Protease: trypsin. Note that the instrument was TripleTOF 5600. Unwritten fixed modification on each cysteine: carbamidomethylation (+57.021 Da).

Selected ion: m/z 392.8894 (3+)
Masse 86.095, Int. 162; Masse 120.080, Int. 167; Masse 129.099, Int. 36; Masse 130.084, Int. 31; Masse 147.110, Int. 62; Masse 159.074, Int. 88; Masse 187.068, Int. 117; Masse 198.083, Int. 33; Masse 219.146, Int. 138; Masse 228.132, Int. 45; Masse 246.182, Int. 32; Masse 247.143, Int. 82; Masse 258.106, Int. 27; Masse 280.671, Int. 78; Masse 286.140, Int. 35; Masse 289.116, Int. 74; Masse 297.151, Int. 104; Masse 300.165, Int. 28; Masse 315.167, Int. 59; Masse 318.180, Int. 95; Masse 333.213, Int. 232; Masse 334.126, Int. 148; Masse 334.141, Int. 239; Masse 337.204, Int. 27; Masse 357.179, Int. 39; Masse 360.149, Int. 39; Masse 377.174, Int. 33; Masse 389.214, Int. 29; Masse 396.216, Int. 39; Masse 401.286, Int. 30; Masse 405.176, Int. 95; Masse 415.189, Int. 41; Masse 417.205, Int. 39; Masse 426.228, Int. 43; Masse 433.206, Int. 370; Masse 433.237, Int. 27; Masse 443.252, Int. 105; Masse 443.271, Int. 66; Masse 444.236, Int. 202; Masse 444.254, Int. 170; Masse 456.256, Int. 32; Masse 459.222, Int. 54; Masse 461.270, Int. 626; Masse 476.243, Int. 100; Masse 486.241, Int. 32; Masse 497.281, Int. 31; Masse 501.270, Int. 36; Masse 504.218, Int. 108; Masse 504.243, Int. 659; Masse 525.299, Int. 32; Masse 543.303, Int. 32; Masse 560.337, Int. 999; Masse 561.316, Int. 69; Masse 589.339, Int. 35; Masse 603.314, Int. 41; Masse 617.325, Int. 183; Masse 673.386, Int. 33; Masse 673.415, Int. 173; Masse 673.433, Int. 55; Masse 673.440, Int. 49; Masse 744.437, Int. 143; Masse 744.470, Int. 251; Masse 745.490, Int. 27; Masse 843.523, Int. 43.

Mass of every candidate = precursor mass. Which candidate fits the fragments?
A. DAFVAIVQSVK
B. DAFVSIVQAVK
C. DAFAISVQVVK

Select A (DAFVAIVQSVK).

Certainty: very high
Peak identities: imm(L/I) 86.095; imm(F) 120.080; y1-NH3 130.084; y1 147.110; a2 159.074; b2 187.068; internal VQ 228.132; y2 246.182; internal FV 247.143; y5^2 280.671; internal VQS 315.167; internal AFV 318.180; y3 333.213; b3 334.141; internal AFVA 389.214; b4 433.206; y4-NH3 444.254; y4 461.270; b5-H2O 486.241; b5 504.243; y5-NH3 543.303; y5 560.337; b6 617.325; y6 673.433; y7 744.470; y8 843.523